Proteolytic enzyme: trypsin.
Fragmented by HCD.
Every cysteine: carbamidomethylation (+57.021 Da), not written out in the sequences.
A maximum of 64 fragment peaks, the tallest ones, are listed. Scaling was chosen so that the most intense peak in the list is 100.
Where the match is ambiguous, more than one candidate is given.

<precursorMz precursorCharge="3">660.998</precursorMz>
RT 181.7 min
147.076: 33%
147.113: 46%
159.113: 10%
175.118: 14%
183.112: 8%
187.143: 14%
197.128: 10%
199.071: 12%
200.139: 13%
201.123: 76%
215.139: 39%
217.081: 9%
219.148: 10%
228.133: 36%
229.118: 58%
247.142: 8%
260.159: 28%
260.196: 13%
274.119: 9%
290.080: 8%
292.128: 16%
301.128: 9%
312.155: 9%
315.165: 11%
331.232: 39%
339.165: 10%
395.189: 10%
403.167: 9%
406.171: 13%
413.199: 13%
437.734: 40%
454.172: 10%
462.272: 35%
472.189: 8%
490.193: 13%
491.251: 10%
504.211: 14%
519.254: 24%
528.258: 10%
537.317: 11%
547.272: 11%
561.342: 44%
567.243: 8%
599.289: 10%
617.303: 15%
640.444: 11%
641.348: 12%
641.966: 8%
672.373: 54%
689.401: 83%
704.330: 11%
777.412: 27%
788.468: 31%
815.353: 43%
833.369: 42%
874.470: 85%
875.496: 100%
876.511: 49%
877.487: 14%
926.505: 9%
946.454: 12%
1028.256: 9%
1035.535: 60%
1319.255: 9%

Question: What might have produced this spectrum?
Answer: ITECLSELCSVQVMALK
Match confidence: 99%

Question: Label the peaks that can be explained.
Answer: y1 (147.11), int. LS-H2O (183.11), a2 (187.14), b2-H2O (197.13), int. SE-H2O (199.07), int. VQ-CO (200.14), int. LS (201.12), b2 (215.14), int. SE (217.08), int. VQ (228.13), y2 (260.20), int. CL (274.12), int. EC (290.08), int. SVQ (315.17), y3 (331.23), int. ECL (403.17), y4 (462.27), int. ECLS (490.19), b4 (504.21), y5 (561.34), b5-H2O (599.29), y6-NH3 (672.37), y6 (689.40), b6 (704.33), y7 (788.47), b7-H2O (815.35), b7 (833.37), y8 (875.50), b8 (946.45), y9 (1035.54)

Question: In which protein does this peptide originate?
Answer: Transportin-3 (TNPO3, Q9Y5L0), residues 577 to 593.